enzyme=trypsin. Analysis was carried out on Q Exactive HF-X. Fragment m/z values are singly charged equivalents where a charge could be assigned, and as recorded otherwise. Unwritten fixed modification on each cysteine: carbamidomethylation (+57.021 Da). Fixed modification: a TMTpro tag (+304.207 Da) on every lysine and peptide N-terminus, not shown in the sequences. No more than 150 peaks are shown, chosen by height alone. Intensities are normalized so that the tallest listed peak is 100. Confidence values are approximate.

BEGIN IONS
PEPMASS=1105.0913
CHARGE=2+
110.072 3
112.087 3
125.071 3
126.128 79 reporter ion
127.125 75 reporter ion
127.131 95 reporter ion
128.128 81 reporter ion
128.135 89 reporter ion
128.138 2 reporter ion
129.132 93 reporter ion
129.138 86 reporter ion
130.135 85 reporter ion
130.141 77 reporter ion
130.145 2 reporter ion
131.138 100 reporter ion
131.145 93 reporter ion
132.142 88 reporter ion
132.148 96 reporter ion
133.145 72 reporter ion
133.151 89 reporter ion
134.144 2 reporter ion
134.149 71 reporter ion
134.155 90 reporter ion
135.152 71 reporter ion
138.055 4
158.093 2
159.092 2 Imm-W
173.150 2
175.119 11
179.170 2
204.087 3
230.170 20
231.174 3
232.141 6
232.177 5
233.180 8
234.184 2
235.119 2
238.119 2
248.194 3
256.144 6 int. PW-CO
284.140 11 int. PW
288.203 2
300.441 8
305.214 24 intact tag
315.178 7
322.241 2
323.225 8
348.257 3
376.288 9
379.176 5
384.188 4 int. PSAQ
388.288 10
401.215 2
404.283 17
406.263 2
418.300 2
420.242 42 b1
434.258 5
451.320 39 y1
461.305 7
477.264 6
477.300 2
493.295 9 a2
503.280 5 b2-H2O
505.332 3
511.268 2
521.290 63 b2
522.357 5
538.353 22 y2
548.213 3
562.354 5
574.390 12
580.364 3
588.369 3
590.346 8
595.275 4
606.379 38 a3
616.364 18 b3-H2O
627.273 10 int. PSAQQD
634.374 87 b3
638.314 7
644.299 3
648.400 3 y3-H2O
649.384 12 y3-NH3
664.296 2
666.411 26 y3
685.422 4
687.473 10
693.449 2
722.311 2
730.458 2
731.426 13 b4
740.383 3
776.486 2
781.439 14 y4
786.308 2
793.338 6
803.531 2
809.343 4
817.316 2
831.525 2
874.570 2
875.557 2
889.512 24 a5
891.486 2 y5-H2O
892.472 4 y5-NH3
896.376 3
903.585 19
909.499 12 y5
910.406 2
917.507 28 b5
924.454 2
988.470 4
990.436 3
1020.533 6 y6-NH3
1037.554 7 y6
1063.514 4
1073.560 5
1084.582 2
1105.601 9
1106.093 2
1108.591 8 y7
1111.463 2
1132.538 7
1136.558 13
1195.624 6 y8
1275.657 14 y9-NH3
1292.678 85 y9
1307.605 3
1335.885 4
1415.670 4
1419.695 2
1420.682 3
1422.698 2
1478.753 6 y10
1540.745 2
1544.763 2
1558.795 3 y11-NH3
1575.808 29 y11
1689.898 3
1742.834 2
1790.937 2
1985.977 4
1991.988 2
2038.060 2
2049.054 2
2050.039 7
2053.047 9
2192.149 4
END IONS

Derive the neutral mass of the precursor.
Neutral mass: 2208.168 Da; formula: (m/z − 1.00728) × 2.

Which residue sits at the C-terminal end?
Residue: lysine (K).

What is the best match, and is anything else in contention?
DTLPWPSAQQDQSK
Assignment confidence: very strong

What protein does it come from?
Neuron navigator 1 (NAV1, Q8NEY1), residues 1797 to 1810.